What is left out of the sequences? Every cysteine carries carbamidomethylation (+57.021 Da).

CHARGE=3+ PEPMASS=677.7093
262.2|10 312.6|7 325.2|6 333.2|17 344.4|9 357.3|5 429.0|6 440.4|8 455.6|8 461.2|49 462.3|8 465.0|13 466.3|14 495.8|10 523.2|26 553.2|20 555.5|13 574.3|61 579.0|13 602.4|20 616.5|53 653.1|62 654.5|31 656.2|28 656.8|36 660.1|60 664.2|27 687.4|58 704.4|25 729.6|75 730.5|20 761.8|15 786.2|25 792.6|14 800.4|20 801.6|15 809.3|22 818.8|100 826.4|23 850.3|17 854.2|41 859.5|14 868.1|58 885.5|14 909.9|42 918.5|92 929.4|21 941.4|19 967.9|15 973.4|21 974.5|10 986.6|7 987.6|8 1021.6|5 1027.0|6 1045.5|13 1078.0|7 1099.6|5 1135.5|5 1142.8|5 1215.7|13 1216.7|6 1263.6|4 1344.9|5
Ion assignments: 262.2 = y2+ +SR, 333.2 = y3+ +A, 461.2 = y4+ +Q, 574.3 = y5+ +L, 687.4 = y6+ +L, 344.4 = y6++, 800.4 = y7+ +L, 986.6 = y8+ +W, 1215.7 = y10+ +ND, 854.2 = y14++, 918.5 = y15++ +Q, 967.9 = y16++ +V, 325.2 = b3+ +PVQ, 1045.5 = b9+, 523.2 = b9++, 616.5 = b10++ +W, 1344.9 = b11+ +L, 729.6 = b12++ +L, 786.2 = b13++ +L, 850.3 = b14++ +Q, 885.5 = b15++ +A, 929.4 = b16++ +S, 462.3 = y4+ isotope, 1216.7 = y10+ isotope
Assignment: PVQLQIHNDWLLLQASR
Posterior probability: 0.99
Alternatives: nothing close
Chemical formula: C92H147N27O25; Mass error: -0.0 ppm; Share of listed intensity explained: 44%; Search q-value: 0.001; Protein match: High affinity immunoglobulin gamma Fc receptor I (Fcgr1, P26151); Residues: 105-121; Taxon: Mus musculus; Termini: one end was not made by the enzyme; Order taken from the database: L4-H7, N8-D9

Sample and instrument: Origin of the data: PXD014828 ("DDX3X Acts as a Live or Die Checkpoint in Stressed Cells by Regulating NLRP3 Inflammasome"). The sample comes from Mus musculus. Recorded for this sample: material: bone marrow-derived macrophages; extract: antibody immunoprecipitate, in-gel trypsin/LysC digest. Enzymatic digestion was performed using trypsin. Acquired on Q Exactive. Fragment m/z values are accurate only to about 0.5.